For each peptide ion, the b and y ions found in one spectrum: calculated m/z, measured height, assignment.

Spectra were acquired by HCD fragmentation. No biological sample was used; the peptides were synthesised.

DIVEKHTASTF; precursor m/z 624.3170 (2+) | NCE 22
166.086; 9 = y1
229.118; 50 = b2
267.134; 29 = y2
328.187; 21 = b3
354.166; 16 = y3
412.219; 4 = b7++
425.203; 4 = y4
447.738; 8 = b8++
457.229; 9 = b4
460.727; 6 = y8++
491.254; 21 = b9++
510.261; 100 = y9++
526.251; 5 = y5
541.777; 63 = b10++
566.803; 23 = y10++
663.310; 12 = y6
791.405; 18 = y7
823.431; 12 = b7
894.468; 25 = b8
920.447; 29 = y8
981.500; 16 = b9
1019.516; 31 = y9
1082.548; 3 = b10

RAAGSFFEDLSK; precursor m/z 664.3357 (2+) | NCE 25
147.113; 36 = y1
228.146; 3 = b2
234.145; 69 = y2
299.183; 2 = b3
347.229; 49 = y3
369.190; 3 = b7++
433.711; 4 = b8++
443.236; 3 = b5
462.256; 24 = y4
491.225; 19 = b9++
547.767; 6 = b10++
590.305; 16 = b6
591.283; 15 = b11++
591.298; 15 = y5
737.373; 15 = b7
738.367; 8 = y6
866.416; 31 = b8
885.435; 3 = y7
981.442; 100 = b9
1094.526; 54 = b10
1100.526; 2 = y10
1171.563; 5 = y11
1181.559; 38 = b11

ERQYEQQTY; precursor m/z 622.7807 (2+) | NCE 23
182.081; 28 = y1
283.129; 68 = y2
286.151; 7 = b2
411.187; 14 = y3
414.210; 6 = b3
417.691; 10 = b6++
481.720; 31 = b7++
532.244; 100 = b8++
539.246; 11 = y4
577.273; 17 = b4
668.289; 3 = y5
706.315; 37 = b5
834.374; 44 = b6
959.411; 5 = y7
962.433; 88 = b7
1063.480; 29 = b8

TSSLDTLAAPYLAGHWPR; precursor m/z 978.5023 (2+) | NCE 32
175.119; 4 = y1
189.087; 4 = b2
272.172; 12 = y2
276.119; 3 = b3
389.203; 1 = b4
458.251; 7 = y3
504.230; 9 = b5
548.788; 4 = y9++
584.307; 3 = y10++
595.310; 4 = y4
605.278; 5 = b6
619.825; 2 = y11++
652.331; 10 = y5
718.362; 4 = b7
723.369; 8 = y6
726.891; 1 = y13++
784.404; 1 = y14++
789.399; 5 = b8
836.453; 4 = y7
840.946; 1 = y15++
860.436; 3 = b9
891.446; 2 = b17++
999.516; 3 = y8
1096.569; 100 = y9
1167.606; 46 = y10
1238.643; 46 = y11
1351.727; 10 = y12
1452.775; 8 = y13
1567.802; 7 = y14

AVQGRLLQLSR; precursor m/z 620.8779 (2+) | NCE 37
171.113; 43 = b2
175.119; 100 = y1
262.151; 23 = y2
299.171; 13 = b3
313.193; 1 = b6++
356.193; 3 = b4
369.735; 2 = b7++
375.235; 23 = y3
433.764; 7 = b8++
443.285; 5 = y7++
471.796; 11 = y8++
490.306; 1 = b9++
503.294; 37 = y4
512.294; 23 = b5
533.822; 1 = b10++
535.825; 14 = y9++
585.359; 8 = y10++
616.378; 46 = y5
625.378; 12 = b6
729.462; 47 = y6
738.462; 25 = b7
866.521; 43 = b8
942.584; 2 = y8
979.605; 14 = b9
1066.637; 17 = b10
1070.643; 1 = y9

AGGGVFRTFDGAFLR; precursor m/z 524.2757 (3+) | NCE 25
129.066; 26 = b2
175.119; 4 = y1
186.087; 7 = b3
243.109; 8 = b4
288.203; 2 = y2
342.177; 8 = b5
373.701; 2 = b8++
413.216; 1 = y7++
435.271; 8 = y3
447.235; 2 = b9++
541.791; 10 = y9++
563.330; 21 = y5
615.325; 91 = y10++
645.347; 3 = b7
664.859; 22 = y11++
678.357; 15 = y6
693.370; 48 = y12++
721.881; 100 = y13++
746.394; 3 = b8
750.391; 98 = y14++

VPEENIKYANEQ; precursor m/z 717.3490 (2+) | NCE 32
147.076; 92 = y1
197.128; 36 = b2
276.119; 21 = y2
326.171; 20 = b3
390.162; 20 = y3
455.214; 14 = b4
461.199; 10 = y4
490.246; 1 = y8++
522.772; 7 = b9++
554.767; 1 = y9++
569.257; 23 = b5
579.793; 2 = b10++
619.288; 1 = y10++
624.262; 16 = y5
644.314; 7 = b11++
667.815; 100 = y11++
682.341; 28 = b6
752.357; 47 = y6
810.436; 8 = b7
865.441; 13 = y7
973.499; 6 = b8
979.484; 17 = y8
1044.536; 10 = b9
1108.527; 24 = y9
1158.579; 6 = b10
1237.570; 24 = y10
1287.622; 4 = b11
1334.622; 8 = y11

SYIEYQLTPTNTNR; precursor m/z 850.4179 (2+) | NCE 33
175.119; 6 = y1
251.103; 48 = b2
289.162; 3 = y2
364.187; 20 = b3
390.210; 4 = y3
402.204; 1 = y7++
493.229; 15 = b4
504.252; 3 = y4
605.300; 3 = y5
656.293; 4 = b5
702.353; 100 = y6
725.370; 1 = y12++
784.351; 2 = b6
803.401; 58 = y7
897.435; 3 = b7
916.485; 49 = y8
998.483; 1 = b8
1044.543; 36 = y9
1207.607; 31 = y10
1336.649; 19 = y11
1449.733; 3 = y12